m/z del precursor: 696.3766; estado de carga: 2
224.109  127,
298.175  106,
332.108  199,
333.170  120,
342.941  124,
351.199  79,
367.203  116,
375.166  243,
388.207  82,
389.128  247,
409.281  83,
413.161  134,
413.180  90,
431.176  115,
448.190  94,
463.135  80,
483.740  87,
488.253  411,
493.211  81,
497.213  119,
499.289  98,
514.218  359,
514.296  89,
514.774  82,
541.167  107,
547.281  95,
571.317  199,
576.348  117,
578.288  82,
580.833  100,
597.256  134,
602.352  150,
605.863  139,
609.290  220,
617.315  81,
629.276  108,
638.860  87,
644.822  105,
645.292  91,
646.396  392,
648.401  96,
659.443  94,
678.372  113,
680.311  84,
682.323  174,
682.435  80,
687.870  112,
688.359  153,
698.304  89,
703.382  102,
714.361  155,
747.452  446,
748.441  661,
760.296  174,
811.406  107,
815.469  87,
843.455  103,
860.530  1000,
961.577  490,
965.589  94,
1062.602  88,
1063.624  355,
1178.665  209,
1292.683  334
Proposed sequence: VDDTTITC(+57.02)LLIK (very strong, 99%)
Modified residues: carbamidomethylation on C8
Protein match: 5-azacytidine resistance protein azr1 (azr1, Q09189)
Fragment annotation:
  332.108 internal DDT
  413.161 b4-18
  431.176 b4
  488.253 internal ITC(+57.02)L
  514.218 b5-18
  646.396 y5
  687.870 parent-17^2
  747.452 y6
  860.530 y7
  961.577 y8
  1292.683 y11

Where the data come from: Species sampled: Schizosaccharomyces pombe 927. The sample: material: mitochondria; extract: anti-cMyc immunoprecipitate. The digesting enzyme was trypsin. Instrument | timsTOF Pro.